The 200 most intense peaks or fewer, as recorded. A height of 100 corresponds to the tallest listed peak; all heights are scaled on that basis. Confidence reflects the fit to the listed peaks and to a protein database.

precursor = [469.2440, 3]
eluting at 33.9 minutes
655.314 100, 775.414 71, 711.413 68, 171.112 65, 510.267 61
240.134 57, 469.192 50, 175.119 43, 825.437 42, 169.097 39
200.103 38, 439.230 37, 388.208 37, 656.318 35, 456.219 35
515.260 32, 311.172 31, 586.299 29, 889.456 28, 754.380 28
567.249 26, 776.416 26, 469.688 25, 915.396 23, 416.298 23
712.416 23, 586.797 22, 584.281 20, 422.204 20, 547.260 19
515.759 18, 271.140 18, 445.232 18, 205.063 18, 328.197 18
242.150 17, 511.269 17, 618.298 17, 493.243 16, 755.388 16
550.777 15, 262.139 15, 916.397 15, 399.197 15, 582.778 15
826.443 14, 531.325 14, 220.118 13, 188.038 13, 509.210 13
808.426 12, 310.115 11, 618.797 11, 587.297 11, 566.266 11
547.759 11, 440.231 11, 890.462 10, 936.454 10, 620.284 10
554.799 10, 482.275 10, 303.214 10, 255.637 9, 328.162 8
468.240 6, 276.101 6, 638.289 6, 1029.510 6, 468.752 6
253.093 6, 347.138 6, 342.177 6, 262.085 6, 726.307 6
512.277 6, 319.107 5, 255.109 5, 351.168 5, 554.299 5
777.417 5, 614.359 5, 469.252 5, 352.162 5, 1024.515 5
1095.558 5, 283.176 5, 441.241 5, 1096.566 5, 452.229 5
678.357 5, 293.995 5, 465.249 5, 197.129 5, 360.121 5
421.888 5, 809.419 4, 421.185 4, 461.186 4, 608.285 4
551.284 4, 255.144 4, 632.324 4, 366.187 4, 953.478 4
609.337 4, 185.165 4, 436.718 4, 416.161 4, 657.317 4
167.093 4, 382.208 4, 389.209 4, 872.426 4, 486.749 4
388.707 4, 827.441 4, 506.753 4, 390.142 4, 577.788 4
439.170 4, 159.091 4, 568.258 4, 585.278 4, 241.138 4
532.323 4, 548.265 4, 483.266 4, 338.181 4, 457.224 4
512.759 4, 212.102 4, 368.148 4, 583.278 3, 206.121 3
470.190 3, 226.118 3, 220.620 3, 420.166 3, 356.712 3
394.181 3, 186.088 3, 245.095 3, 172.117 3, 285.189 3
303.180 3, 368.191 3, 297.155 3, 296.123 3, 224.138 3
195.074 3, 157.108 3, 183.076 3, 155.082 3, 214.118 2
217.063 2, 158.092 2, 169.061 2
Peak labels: 262.139 (y2), 399.197 (y3), 200.103 (y3^2), 456.219 (y4), 584.281 (y5), 655.314 (y6), 328.162 (y6^2), 754.380 (y7), 953.478 (y9), 1024.515 (y10), 512.759 (y10^2), 1095.558 (y11), 632.324 (y13^2), 421.888 (y13^3), 240.134 (b3), 311.172 (b4), 382.208 (b5), 566.266 (y5-H2O), 567.249 (y5-NH3), 638.289 (y6-NH3), 936.454 (y9-NH3), 283.176 (a4), 214.118 (internal AAA), 271.140 (internal AAQ), 310.115 (internal GHD), 342.177 (internal AAAQ), 394.181 (internal AQGH), 439.230 (internal PAAAQ), 510.267 (internal PAAAQA), 241.138 (b3 iso1), 440.231 (internal PAAAQ iso1), 457.224 (y4 iso1), 511.269 (internal PAAAQA iso1), 512.277 (internal PAAAQA iso2), 585.278 (y5 iso1), 656.318 (y6 iso1), 657.317 (y6 iso2), 755.388 (y7 iso1), 1096.566 (y11 iso1)
Candidates, best first:
* AAPAAAQAVAQGHDK (confidence 0.99)
Mods: none
Molecular formula: C59H96N20O20
Calculated mass: 1404.7110 Da
Error: -0.6 ppm
Cleavages seen: 11 of 14
From protein: Ribonucleoside-diphosphate reductase subunit beta (nrdB, Q9I4I2)
Observed mass: 1404.710 Da
Probably co-isolated: AVAAGM[+15.9949]NPM[+15.9949]DLKR/3 at m/z 469.23, with 171.112 (b2), 175.119 (y1), 242.150 (b3), 303.214 (y2), 416.298 (y3), 531.325 (y4), 678.357 (y5), 775.414 (y6), 889.456 (y7)

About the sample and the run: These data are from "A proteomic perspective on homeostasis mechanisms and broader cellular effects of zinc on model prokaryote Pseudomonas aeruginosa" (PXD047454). Sample species: Pseudomonas aeruginosa PAO1. Conditions of this sample: material: cells; medium: M9 minimal medium; time: 16 h (mid-log phase). Proteins were subjected to digestion with trypsin. Instrument used: Q Exactive.